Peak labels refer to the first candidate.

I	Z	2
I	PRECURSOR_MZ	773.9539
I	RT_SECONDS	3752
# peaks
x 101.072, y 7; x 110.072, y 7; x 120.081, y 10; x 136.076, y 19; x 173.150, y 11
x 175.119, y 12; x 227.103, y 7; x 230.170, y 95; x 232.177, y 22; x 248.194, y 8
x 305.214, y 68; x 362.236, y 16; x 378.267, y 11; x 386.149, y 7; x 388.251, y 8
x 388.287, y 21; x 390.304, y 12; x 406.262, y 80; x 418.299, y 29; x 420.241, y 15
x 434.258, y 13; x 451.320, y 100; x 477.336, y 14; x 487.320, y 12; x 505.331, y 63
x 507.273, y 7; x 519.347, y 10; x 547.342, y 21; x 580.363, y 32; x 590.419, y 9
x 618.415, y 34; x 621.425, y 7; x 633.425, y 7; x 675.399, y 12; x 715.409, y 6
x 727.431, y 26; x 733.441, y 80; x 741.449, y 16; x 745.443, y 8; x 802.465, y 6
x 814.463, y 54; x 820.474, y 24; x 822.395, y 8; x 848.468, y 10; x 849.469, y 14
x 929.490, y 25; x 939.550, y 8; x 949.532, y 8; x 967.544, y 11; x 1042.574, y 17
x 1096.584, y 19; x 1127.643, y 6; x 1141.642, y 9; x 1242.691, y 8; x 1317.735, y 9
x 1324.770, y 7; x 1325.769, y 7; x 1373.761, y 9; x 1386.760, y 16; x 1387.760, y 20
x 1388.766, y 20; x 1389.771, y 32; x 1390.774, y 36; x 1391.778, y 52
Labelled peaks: imm(F) at 120.081; tag ion at 305.214; a1 at 378.267; b1 at 406.262; y1 at 451.320; a2 at 477.336; b2-H2O at 487.320; b2 at 505.331; y2 at 580.363; a3 at 590.419; b3 at 618.415; y3 at 727.431; b4 at 733.441; b5-H2O at 802.465; y4 at 814.463; b5 at 820.474; y5 at 929.490; a6 at 939.550; b6-H2O at 949.532; b6 at 967.544; y6 at 1042.574; b7 at 1096.584; y7 at 1141.642
Rank 1: (tmtpro)-TVIDSFEK(tmtpro)
Confidence: 99%
Cleavages seen: 7 of 7
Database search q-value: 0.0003
Observed mass: 1545.893 Da

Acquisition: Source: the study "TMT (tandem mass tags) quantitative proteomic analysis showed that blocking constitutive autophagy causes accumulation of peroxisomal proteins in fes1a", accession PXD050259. This sample is of Arabidopsis thaliana origin. Conditions of this sample: material: seedlings; medium: MS solid medium. The digest was prepared with trypsin. The peptide ions were fragmented by HCD; the mass spectrometer was Q Exactive HF.